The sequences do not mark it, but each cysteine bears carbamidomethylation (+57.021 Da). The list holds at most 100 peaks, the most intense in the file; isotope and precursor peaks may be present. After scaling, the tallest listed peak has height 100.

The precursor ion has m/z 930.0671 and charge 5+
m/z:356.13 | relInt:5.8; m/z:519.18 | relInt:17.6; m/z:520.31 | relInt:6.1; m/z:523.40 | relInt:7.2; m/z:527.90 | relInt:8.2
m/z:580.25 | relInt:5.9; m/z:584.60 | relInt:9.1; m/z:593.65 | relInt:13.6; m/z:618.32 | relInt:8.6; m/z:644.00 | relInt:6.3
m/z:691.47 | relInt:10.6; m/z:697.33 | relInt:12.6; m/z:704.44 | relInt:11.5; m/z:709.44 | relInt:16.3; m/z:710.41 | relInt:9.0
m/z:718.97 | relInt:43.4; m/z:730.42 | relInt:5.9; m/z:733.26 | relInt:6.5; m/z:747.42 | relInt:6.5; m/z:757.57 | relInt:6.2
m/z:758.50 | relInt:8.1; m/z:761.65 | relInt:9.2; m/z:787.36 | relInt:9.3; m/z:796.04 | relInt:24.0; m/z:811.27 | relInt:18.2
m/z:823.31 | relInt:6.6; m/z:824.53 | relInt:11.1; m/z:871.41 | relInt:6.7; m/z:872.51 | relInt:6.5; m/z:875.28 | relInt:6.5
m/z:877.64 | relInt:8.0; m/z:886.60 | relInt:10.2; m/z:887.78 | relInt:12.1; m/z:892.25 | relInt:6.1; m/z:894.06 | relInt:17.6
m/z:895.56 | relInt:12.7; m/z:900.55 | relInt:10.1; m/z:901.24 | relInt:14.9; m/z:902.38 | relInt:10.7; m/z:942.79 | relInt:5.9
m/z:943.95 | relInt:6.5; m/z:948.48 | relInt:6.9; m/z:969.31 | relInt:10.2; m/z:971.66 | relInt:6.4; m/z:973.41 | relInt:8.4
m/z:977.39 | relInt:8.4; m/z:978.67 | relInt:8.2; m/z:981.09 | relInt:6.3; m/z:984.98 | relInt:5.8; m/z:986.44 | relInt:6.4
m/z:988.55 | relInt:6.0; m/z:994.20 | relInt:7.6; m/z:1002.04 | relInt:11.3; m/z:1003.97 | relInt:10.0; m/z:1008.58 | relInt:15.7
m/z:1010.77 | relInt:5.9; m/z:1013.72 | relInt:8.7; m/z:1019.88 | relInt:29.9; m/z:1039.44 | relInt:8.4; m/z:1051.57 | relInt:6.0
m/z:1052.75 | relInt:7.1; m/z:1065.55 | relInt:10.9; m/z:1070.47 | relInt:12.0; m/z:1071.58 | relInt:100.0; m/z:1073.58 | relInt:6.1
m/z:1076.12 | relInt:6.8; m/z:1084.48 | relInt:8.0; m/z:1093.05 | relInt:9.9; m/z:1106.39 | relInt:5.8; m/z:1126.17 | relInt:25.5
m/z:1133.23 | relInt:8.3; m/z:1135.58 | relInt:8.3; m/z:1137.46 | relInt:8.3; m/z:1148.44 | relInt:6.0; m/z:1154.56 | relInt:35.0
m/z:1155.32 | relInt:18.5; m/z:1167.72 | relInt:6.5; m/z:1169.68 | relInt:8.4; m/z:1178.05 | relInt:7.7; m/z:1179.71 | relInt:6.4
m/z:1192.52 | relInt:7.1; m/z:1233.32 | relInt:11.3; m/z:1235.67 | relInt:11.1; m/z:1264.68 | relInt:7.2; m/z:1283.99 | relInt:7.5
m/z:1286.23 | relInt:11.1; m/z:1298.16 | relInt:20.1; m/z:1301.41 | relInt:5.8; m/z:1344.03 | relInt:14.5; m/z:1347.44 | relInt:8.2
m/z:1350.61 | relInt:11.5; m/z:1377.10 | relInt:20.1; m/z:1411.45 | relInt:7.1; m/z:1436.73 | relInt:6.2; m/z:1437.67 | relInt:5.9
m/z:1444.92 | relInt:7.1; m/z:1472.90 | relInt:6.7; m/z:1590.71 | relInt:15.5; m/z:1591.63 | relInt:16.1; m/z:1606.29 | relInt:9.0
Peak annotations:
- y4, 519.18
- y5, 618.32
- y8, 977.39
- y9, 1106.39
- y10, 1235.67
- y13, 1590.71
- y13²⁺, 796.04
- y24²⁺, 1436.73
- y27²⁺, 1606.29
- y29³⁺, 1154.56
- b6, 709.44
- b10²⁺, 593.65
- b16²⁺, 943.95
- b23²⁺, 1350.61
- y11-NH3, 1347.44
- b6-H2O, 691.47
- b10-H2O, 1167.72
- b15²⁺ or y22³⁺, 887.78
- y4 isotope, 520.31
- b6 isotope, 710.41
- y13 isotope, 1591.63
ID: DTVKKHSEFISYPIQLVVTREVEKEVPEEEETEEVKNEE at M+1
Estimated confidence: 0.75
Close rivals: DTVKKHSEFISYPIQ[Deamidated]LVVTREVEKEVPEEEETEEVKNEE (0.10)
Protein match: Heat shock protein 90 homolog (swo1, P41887)
Protein positions: 193-231
Observed mass: 4645.299 Da (M+1 peak)

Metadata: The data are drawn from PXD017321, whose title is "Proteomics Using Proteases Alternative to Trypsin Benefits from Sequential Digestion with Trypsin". The sample was prepared from Schizosaccharomyces pombe OY26. The sample: strain: oy26; material: whole cell lysate; extract: in-gel digest with AspN. Digestion enzyme: Asp-N. Mass spectrometer: LTQ Orbitrap Elite. Fragmentation method: CID. Fragment m/z values are accurate only to about 0.5.